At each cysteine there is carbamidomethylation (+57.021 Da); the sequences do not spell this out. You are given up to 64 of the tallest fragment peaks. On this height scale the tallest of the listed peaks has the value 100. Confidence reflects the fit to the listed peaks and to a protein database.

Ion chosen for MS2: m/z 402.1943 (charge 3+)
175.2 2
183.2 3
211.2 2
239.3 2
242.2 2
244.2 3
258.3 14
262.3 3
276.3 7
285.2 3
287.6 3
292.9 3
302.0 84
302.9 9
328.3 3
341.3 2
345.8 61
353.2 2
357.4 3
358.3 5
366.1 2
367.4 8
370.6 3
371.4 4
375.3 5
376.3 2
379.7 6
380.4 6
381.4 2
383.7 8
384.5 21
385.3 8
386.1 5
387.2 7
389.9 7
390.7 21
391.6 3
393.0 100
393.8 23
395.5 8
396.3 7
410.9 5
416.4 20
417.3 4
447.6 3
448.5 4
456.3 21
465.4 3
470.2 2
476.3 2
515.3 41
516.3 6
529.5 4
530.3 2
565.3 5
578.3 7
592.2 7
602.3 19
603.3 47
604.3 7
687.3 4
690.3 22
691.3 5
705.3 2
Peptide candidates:
1. KTDAVSPDDEK: 0.99
Modifications: none
Theoretical neutral mass: 1203.5619 Da
Precursor error: -0.7 ppm
Intensity explained: 50%
Bonds covered: 4 of 10
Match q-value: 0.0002
Measured neutral mass: 1203.561 Da
Order taken from the database: K1-A4, P7-D9, E10-K11
Peak labels:
175.2 2 ?
183.2 3 ?
211.2 2 ?
239.3 2 ?
242.2 2 ?
244.2 3 ?
258.3 14 b5^2+ or y2-18
262.3 3 ?
276.3 7 y2
285.2 3 ?
287.6 3 ?
292.9 3 ?
302.0 84 b6^2+ or y5^2+
302.9 9 ?
328.3 3 ?
341.3 2 ?
345.8 61 y6^2+
353.2 2 ?
357.4 3 ?
358.3 5 ?
366.1 2 ?
367.4 8 ?
370.6 3 ?
371.4 4 ?
375.3 5 ?
376.3 2 ?
379.7 6 ?
380.4 6 ?
381.4 2 ?
383.7 8 ?
384.5 21 ?
385.3 8 ?
386.1 5 ?
387.2 7 ?
389.9 7 ?
390.7 21 ?
391.6 3 ?
393.0 100 ?
393.8 23 ?
395.5 8 ?
396.3 7 ?
410.9 5 ?
416.4 20 b4
417.3 4 b4 iso1
447.6 3 ?
448.5 4 ?
456.3 21 b9-18^2+
465.4 3 ?
470.2 2 ?
476.3 2 ?
515.3 41 b5
516.3 6 b5 iso1
529.5 4 ?
530.3 2 ?
565.3 5 ?
578.3 7 ?
592.2 7 ?
602.3 19 b6
603.3 47 y5
604.3 7 y5 iso1
687.3 4 ?
690.3 22 y6
691.3 5 y6 iso1
705.3 2 ?

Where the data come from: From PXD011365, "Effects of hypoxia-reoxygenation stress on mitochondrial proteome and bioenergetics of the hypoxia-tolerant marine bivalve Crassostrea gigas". The sample material stems from Magallana gigas. Sample conditions: material: gill mitochondria; extract: phosphoprotein-enriched mitochondrial proteins. The proteins underwent trypsin digestion. Expect fragment mass errors of up to 0.5 m/z.